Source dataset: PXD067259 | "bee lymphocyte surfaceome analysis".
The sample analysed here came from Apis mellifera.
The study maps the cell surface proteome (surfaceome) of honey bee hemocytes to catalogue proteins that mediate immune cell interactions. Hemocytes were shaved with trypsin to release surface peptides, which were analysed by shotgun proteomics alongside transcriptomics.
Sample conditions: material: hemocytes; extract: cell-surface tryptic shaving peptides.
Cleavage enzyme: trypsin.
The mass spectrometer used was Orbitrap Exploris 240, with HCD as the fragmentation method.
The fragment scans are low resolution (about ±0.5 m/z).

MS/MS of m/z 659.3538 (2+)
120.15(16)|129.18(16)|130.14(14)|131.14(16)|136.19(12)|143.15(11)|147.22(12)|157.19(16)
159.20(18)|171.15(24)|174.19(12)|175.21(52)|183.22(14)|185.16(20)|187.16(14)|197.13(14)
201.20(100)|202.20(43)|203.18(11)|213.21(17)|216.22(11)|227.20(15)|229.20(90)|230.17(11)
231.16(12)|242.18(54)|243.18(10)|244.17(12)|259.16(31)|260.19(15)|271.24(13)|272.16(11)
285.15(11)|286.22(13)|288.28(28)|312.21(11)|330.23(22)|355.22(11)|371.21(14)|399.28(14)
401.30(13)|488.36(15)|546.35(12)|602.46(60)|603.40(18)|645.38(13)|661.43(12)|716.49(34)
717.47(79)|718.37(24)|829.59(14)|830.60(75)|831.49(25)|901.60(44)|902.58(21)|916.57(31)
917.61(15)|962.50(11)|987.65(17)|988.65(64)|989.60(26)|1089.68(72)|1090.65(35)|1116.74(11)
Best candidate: VETSAIDNSILR
Confidence: very high
PTMs: none
Formula: C55H96N16O21
Precursor error: -0.4 ppm
From protein: Lysosomal alpha-glucosidase (LOC409365, A0A7M7R5S0)
Taxon: Apis mellifera
Fragment ions:
120.15(16) (?)|129.18(16) (?)|130.14(14) (?)|131.14(16) (?)|136.19(12) (?)|143.15(11) (?)|147.22(12) (?)|157.19(16) (y1-H2O)
159.20(18) (?)|171.15(24) (?)|174.19(12) (?)|175.21(52) (y1)|183.22(14) (?)|185.16(20) (?)|187.16(14) (?)|197.13(14) (?)
201.20(100) (a2)|202.20(43) (?)|203.18(11) (?)|213.21(17) (?)|216.22(11) (?)|227.20(15) (?)|229.20(90) (b2)|230.17(11) (?)
231.16(12) (?)|242.18(54) (?)|243.18(10) (?)|244.17(12) (?)|259.16(31) (?)|260.19(15) (?)|271.24(13) (y2-NH3)|272.16(11) (?)
285.15(11) (?)|286.22(13) (?)|288.28(28) (y2)|312.21(11) (b3-H2O)|330.23(22) (b3)|355.22(11) (?)|371.21(14) (?)|399.28(14) (b4-H2O)
401.30(13) (y3)|488.36(15) (b5 or y4)|546.35(12) (?)|602.46(60) (y5)|603.40(18) (y5 13C)|645.38(13) (?)|661.43(12) (?)|716.49(34) (b7)
717.47(79) (y6)|718.37(24) (y6 13C)|829.59(14) (?)|830.60(75) (y7)|831.49(25) (y7 13C)|901.60(44) (y8)|902.58(21) (y8 13C)|916.57(31) (?)
917.61(15) (?)|962.50(11) (?)|987.65(17) (?)|988.65(64) (y9)|989.60(26) (y9 13C)|1089.68(72) (y10)|1090.65(35) (y10 13C)|1116.74(11) (?)